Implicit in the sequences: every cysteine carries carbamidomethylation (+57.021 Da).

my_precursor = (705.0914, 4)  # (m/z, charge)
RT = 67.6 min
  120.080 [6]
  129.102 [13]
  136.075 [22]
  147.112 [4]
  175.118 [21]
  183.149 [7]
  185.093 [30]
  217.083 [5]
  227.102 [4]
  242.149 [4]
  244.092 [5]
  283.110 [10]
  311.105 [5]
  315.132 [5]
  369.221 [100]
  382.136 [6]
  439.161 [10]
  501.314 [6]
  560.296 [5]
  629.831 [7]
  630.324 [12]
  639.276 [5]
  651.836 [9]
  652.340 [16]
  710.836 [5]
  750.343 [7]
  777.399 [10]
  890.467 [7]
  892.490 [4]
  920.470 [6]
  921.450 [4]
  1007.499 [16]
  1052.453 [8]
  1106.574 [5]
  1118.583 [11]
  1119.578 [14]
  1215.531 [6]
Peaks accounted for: y1 (175.12), y3 (369.22), y6 (750.34), y8 (920.47), y9 (1007.50), y10 (1106.57), y14++ (710.84), b2 (311.11), b3 (439.16), b6 (777.40), b7 (890.47), a2 (283.11), SE internal (217.08), IQ internal (242.15), GAD internal (244.09), HED internal (382.14), Y immonium (136.08)
Potential peptides:
- M[Oxidation]YQKPIIQSEYGADAVSGLHEDPPR: strong, 90%
Modifications: oxidation on M1
Backbone bonds with an ion: 11 of 24
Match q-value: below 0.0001
Order not fixed by the main ion series: M1-Y2, K4-I6, Q8-Y11, G12-A15, G18-L19, H20-D22

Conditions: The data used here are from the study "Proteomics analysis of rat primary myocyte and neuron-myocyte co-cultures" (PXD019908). The specimen is from Rattus norvegicus. Digestion: trypsin. Measurements were performed with Q Exactive as the instrument.